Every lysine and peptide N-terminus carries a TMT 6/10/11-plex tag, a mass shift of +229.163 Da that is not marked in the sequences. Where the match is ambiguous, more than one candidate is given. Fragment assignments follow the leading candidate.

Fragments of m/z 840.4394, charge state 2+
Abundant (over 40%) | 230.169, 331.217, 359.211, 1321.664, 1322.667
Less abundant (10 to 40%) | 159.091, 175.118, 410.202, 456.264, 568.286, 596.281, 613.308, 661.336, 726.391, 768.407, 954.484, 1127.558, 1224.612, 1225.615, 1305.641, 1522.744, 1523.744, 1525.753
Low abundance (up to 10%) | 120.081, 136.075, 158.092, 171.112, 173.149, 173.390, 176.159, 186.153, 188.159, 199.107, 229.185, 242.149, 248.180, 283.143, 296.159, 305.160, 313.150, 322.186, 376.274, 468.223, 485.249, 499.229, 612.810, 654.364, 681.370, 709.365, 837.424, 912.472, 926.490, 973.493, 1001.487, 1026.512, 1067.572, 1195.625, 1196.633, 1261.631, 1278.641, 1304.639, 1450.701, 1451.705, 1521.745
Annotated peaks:
230.169 whole tag
1322.667 y10 13C
359.211 b1
331.217 a1
1321.664 y10
768.407 b5
175.118 y1
1225.615 y9 13C
1224.612 y9
661.336 y10^2+
159.091 immonium W
613.308 y4
726.391 y5
1305.641 y10-NH3 13C
596.281 y4-NH3
456.264 b2
1127.558 y8
954.484 b6
410.202 int PPTN
1026.512 y7
1304.639 y10-NH3
709.365 y5-NH3
136.075 immonium Y
305.160 y2-NH3
120.081 immonium F
485.249 y3
912.472 y6
313.150 int PTN
926.490 a6
612.810 y9^2+
322.186 y2
158.092 y1-NH3
654.364 b4
1196.633 b8 13C
1067.572 b7
468.223 y3-NH3
499.229 int PTNW
199.107 int PT
1195.625 b8
171.112 int PT-CO
242.149 int LQ
296.159 int PPT
Ranking:
* EPPTNWLQYFR, firm
PTMs: only the fixed ones
Theoretical neutral mass: 1678.8670 Da
Cleavages seen: 10 of 10
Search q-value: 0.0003
Order not fixed by the main ion series: none

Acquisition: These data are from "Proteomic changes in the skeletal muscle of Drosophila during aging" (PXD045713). The sample under study is from Drosophila melanogaster. Experimental condition: run type: fraction series; strain: w1118; material: thorax (skeletal muscle), male; mixed conditions: age 1 week and 8 weeks; fraction: 4. The digestion used trypsin. The instrument was Orbitrap Fusion, and the fragmentation method was HCD.